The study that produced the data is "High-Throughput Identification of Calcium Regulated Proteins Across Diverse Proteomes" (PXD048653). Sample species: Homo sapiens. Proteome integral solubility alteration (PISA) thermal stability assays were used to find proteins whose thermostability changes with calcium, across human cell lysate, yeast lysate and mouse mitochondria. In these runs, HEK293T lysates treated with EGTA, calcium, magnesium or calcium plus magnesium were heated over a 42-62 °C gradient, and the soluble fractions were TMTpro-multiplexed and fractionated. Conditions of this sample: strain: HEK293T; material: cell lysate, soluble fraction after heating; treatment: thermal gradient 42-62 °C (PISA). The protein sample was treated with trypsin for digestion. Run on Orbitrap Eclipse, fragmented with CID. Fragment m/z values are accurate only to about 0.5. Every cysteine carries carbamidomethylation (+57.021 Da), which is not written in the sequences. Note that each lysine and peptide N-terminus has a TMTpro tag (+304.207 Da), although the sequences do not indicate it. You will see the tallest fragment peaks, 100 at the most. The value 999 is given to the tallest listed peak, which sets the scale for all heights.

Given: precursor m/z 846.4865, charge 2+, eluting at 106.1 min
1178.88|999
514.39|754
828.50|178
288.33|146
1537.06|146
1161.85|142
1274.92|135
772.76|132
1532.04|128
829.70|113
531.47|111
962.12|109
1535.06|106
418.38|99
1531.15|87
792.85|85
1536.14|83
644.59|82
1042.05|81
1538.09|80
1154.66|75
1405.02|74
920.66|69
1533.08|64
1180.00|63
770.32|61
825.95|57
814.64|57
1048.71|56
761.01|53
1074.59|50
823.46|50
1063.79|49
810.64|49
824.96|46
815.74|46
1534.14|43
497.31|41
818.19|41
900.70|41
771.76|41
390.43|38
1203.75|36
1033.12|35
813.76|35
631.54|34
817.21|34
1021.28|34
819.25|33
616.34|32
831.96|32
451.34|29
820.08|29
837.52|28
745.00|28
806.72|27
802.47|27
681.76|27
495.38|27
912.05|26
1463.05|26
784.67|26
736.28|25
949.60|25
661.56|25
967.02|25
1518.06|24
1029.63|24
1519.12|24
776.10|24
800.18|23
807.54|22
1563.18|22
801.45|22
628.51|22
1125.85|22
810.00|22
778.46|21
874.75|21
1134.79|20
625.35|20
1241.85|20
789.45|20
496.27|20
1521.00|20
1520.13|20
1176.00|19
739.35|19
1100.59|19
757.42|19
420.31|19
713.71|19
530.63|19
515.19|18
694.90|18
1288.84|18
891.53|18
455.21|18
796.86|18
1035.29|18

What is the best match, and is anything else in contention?
1) LLLQAGYDPELR, 0.99

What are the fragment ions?
1178.88: b_8, 514.39: y_4, 288.33: y_2, 1161.85: y_10 or b_8-NH3, 1274.92: y_11, 772.76: b_4, 531.47: b_2, 418.38: b_1, 792.85: y_6, 644.59: b_3, 1405.02: b_10, 920.66: y_8, 1180.00: b_8 isotope, 1048.71: y_9, 1063.79: b_7, 900.70: b_6, 390.43: a_1, 1518.06: b_11, 1519.12: b_11 isotope, 515.19: y_4 isotope